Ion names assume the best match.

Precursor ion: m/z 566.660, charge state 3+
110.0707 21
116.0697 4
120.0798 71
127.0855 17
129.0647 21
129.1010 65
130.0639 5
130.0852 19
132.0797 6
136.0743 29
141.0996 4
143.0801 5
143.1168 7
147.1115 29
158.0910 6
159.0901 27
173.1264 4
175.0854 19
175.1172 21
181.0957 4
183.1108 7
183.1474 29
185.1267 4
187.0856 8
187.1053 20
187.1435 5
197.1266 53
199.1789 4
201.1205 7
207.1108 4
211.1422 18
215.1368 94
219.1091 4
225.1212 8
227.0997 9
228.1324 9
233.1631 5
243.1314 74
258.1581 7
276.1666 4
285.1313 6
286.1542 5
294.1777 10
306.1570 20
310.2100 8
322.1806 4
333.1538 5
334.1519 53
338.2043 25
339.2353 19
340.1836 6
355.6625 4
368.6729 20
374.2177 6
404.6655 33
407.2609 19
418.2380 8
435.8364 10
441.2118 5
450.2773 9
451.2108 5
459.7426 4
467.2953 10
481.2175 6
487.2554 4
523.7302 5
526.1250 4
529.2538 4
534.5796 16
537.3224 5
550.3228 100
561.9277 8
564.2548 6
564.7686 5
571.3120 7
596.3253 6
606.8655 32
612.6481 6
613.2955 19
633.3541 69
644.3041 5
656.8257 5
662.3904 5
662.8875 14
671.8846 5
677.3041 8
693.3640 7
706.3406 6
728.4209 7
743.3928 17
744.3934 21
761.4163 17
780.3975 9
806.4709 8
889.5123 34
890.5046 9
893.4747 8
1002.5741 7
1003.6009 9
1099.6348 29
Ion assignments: 147.11: y(1), 294.18: y(2), 407.26: y(3), 633.35: y(5), 761.42: y(6), 889.51: y(7), 1099.63: y(9), 550.32: y(9) 2+, 606.87: y(10) 2+, 243.13: b(2), 129.10: y(1)-H2O, 130.09: y(1)-NH3, 276.17: y(2)-H2O, 225.12: b(2)-H2O, 338.20: b(3)-H2O, 215.14: a(2), 183.15: internal LP-CO, 211.14: internal LP, 227.10: internal PE, 339.24: internal PLK, 340.18: internal ELP, 467.30: internal PLKQ, 120.08: imm. F
Putative peptide: EIIELPLKQPELFK isolated at M+1
Conf.: high
Other contenders: none in contention
Formula: C81H133N17O22
Backbone bonds with an ion: 9 of 13

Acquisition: Source organism: Homo sapiens. The protein sample was treated with trypsin for digestion. Tandem mass spectra were obtained by HCD.